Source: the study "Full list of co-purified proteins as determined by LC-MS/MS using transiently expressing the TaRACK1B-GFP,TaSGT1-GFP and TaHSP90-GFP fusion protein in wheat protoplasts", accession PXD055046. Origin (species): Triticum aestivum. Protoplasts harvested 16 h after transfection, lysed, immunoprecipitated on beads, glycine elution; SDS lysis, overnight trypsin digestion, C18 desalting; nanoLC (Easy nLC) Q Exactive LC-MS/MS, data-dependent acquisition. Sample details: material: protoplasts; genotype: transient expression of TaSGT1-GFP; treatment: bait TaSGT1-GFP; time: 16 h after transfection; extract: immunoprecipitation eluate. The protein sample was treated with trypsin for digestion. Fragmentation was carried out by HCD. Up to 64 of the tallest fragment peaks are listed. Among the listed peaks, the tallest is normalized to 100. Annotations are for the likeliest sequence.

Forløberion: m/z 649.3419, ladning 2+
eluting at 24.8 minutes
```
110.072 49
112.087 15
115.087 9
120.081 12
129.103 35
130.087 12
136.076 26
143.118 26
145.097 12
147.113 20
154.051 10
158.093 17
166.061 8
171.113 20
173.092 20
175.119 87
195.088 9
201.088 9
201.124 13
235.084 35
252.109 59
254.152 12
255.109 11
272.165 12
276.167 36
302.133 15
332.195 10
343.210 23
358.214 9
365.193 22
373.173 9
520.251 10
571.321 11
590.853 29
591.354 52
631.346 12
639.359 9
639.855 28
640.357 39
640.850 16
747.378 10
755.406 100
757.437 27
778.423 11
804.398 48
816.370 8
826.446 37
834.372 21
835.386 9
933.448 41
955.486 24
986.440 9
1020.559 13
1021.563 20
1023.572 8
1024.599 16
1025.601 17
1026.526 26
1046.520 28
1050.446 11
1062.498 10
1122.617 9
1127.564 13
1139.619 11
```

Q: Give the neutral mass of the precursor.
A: 1296.669 Da, i.e. (m/z − 1.00728) × 2.

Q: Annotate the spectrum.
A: 112.09: immonium R-NH3; 143.12: a2; 158.09: y1-NH3; 171.11: b2; 175.12: y1; 254.15: b3-H2O; 272.17: b3; 302.13: internal TAE; 373.17: internal TAEA; 571.32: y5; 755.41: y7; 826.45: y8; 955.49: y9; 1026.53: y10; 1127.56: y11

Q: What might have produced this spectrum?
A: AVTAEAPSPVAER, probability 99%

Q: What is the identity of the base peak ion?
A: Identity of m/z 755.406: y7 - the last 7 residues (PSPVAER), charge 1+.